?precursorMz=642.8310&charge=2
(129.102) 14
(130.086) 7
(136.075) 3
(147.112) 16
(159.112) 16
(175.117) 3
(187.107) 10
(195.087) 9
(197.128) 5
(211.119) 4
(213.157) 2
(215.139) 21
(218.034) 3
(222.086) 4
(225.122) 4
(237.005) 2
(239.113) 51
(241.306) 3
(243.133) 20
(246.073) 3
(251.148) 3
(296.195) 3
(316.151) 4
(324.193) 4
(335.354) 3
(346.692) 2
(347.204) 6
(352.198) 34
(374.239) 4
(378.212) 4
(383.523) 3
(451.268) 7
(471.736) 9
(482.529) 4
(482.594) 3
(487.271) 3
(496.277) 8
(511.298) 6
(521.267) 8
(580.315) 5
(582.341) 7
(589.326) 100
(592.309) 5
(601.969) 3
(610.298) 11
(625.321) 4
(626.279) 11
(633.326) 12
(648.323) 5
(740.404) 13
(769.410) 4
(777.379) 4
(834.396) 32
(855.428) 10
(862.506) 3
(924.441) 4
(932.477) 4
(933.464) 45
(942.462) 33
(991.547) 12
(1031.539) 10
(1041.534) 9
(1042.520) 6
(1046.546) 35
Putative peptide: THIVGEVSDTAR (confident, 99%)
Chemical formula: C53H89N17O20; Calculated monoisotopic mass: 1283.6470 Da; Mass error: +0.4 ppm; Intensity explained: 33%; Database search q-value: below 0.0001; Organism: Enterocloster citroniae
What each peak is: y1+ at 175.117 | y3+ at 347.204 | y6+ at 648.323 | y7+ at 777.379 | y8+ at 834.396 | y9+ at 933.464 | y10+ at 1046.546 | y11++ at 592.309 | b2+ at 239.113 | b3+ at 352.198 | b4+ at 451.268 | y6-NH3++ at 316.151 | a2+ at 211.119

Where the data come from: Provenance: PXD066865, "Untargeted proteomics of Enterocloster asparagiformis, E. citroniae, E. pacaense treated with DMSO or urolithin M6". Recorded for this sample: material: cell lysate; treatment: vehicle (DMSO); time: 4 h. Enzyme used for proteolysis: trypsin. The mass spectrometer used for acquisition was Orbitrap Fusion.